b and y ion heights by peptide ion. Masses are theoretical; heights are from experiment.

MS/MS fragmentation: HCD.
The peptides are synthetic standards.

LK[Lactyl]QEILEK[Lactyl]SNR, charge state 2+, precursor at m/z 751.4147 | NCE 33
175.119	9	y1
289.162	3	y2
314.207	35	b2
353.180	2	y5++
376.194	12	y3
442.266	10	b3
466.264	2	y7++
571.309	13	b4
576.310	22	y4
684.393	3	b5
694.873	2	y10++
705.353	27	y5
818.437	50	y6
931.521	35	y7
1060.563	49	y8
1188.622	100	y9
1388.738	2	y10

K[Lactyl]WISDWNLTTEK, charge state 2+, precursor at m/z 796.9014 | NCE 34
147.113	100	y1
377.203	34	y3
387.203	31	b2
478.251	22	y4
500.287	9	b3
891.457	13	y7
1093.516	26	y9
1206.600	19	y10
1392.679	7	y11

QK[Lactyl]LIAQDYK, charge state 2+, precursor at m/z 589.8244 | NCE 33
147.113	68	y1
310.176	92	y2
329.182	26	b2
425.203	33	y3
442.266	14	b3
553.262	15	y4
555.350	4	b4
624.299	100	y5
626.387	4	b5
737.383	60	y6
850.467	76	y7
869.473	4	b7
1050.583	5	y8

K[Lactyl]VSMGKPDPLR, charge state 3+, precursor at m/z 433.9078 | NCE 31
175.119	84	y1
193.132	1	y3++
288.203	15	y2
299.171	38	y5++
300.192	44	b2
352.194	2	b6++
385.256	100	y3
387.224	21	b3
391.730	1	y7++
457.250	50	y8++
458.234	15	b8++
500.283	6	y4
500.766	55	y9++
506.760	6	b9++
550.300	13	y10++
563.302	4	b10++
597.336	77	y5
703.381	8	b6
782.452	14	y7
913.492	1	y8

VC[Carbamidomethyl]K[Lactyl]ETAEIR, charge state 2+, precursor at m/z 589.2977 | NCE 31
175.119	100	y1
288.203	34	y2
359.690	1	y6++
417.246	12	y3
459.748	8	y7++
488.283	11	y4
539.763	1	y8++
690.313	2	b5
718.373	58	y6
761.350	1	b6
890.392	1	b7
918.489	88	y7

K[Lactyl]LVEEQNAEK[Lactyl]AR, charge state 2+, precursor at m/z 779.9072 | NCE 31
175.119	87	y1
246.156	17	y2
314.207	100	b2
413.276	71	b3
444.730	1	y7++
446.272	18	y3
542.318	10	b4
575.315	28	y4
646.352	29	y5
657.333	2	b10++
671.361	8	b5
760.395	39	y6
799.420	3	b6
888.453	44	y7
984.500	3	b8
1017.496	73	y8
1146.539	73	y9
1245.607	99	y10
1358.691	9	y11

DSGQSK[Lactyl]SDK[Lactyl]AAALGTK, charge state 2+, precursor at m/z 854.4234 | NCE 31
147.113	66	y1
203.066	100	b2
248.160	14	y2
305.182	50	y3
388.146	18	b4
418.266	24	y4
489.303	31	y5
610.276	12	b11++
631.377	35	y7
660.854	3	y12++
702.336	23	b13++
762.326	18	b7
877.353	6	b8
946.520	29	y9
1033.552	91	y10
1233.668	38	y11
1290.581	18	b12
1320.701	58	y12
1403.665	38	b13
1460.686	11	b14

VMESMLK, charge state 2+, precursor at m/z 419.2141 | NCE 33
147.113	100	y1
260.197	70	y2
391.237	29	y3
478.269	51	y4
607.312	64	y5
738.352	81	y6

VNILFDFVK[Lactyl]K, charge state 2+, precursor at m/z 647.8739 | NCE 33
147.113	11	y1
214.119	100	b2
327.203	24	b3
347.229	41	y2
446.297	7	y3
593.366	18	y4
708.393	17	y5
855.461	46	y6
968.545	32	y7
1081.629	13	y8

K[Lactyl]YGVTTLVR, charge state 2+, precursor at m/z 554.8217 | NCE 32
175.119	10	y1
274.187	2	y2
364.187	13	b2
387.271	1	y3
418.232	1	b7++
421.208	13	b3
488.319	6	y4
520.277	2	b4
589.367	26	y5
621.324	1	b5
688.435	9	y6
722.372	1	b6
745.457	100	y7
908.520	31	y8
934.524	1	b8

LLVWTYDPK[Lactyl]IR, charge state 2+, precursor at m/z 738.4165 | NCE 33
175.119	30	y1
227.175	72	b2
288.203	11	y2
326.244	7	b3
585.372	100	y4
700.399	10	y5
863.462	13	y6
964.510	41	y7
1150.589	34	y8
1249.658	14	y9